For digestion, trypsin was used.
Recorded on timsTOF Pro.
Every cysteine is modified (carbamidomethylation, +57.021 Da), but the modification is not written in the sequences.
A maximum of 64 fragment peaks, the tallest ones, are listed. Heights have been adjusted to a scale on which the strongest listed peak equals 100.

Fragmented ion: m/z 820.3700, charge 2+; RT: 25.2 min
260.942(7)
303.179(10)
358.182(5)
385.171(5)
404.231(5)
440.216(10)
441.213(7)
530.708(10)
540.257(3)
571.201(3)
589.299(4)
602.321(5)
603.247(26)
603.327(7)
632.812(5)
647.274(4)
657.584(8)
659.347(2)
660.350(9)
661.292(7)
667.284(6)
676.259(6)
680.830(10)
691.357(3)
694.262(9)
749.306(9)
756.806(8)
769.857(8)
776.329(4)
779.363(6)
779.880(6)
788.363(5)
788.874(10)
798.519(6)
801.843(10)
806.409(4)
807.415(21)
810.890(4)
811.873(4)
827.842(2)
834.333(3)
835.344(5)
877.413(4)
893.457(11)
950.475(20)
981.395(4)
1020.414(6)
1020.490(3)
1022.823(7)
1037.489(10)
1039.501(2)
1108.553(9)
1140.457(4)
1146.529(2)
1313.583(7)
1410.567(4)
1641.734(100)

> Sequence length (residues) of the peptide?
It contains 17 residues.

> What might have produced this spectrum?
TPEGM(+15.99)ASGSFGPTTAGR (confident, 99%)

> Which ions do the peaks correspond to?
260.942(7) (?)
303.179(10) (y3)
358.182(5) (?)
385.171(5) (b4)
404.231(5) (y4)
440.216(10) (?)
441.213(7) (?)
530.708(10) (?)
540.257(3) (?)
571.201(3) (?)
589.299(4) (?)
602.321(5) (y6)
603.247(26) (b6)
603.327(7) (?)
632.812(5) (?)
647.274(4) (?)
657.584(8) (?)
659.347(2) (y7)
660.350(9) (?)
661.292(7) (?)
667.284(6) (?)
676.259(6) (?)
680.830(10) (?)
691.357(3) (?)
694.262(9) (?)
749.306(9) (?)
756.806(8) (?)
769.857(8) (y16++)
776.329(4) (?)
779.363(6) (?)
779.880(6) (?)
788.363(5) (?)
788.874(10) (?)
798.519(6) (?)
801.843(10) (?)
806.409(4) (y8)
807.415(21) (?)
810.890(4) (?)
811.873(4) (precursor-NH3++)
827.842(2) (?)
834.333(3) (b9)
835.344(5) (?)
877.413(4) (?)
893.457(11) (y9)
950.475(20) (y10)
981.395(4) (b10)
1020.414(6) (b11-H2O)
1020.490(3) (y11-NH3)
1022.823(7) (?)
1037.489(10) (y11)
1039.501(2) (?)
1108.553(9) (y12)
1140.457(4) (?)
1146.529(2) (?)
1313.583(7) (?)
1410.567(4) (?)
1641.734(100) (?)

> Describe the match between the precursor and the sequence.
A theoretical m/z of 820.3727 puts the error at -3.3 ppm.

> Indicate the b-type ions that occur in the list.
b4, b6, b9 and b10.

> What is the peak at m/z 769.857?
m/z 769.857, ion y16++, the last 16 residues (PEGMASGSFGPTTAGR), charge 2+.

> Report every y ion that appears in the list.
y3, y4, y6, y7, y8, y9, y10, y11, y12 and y16.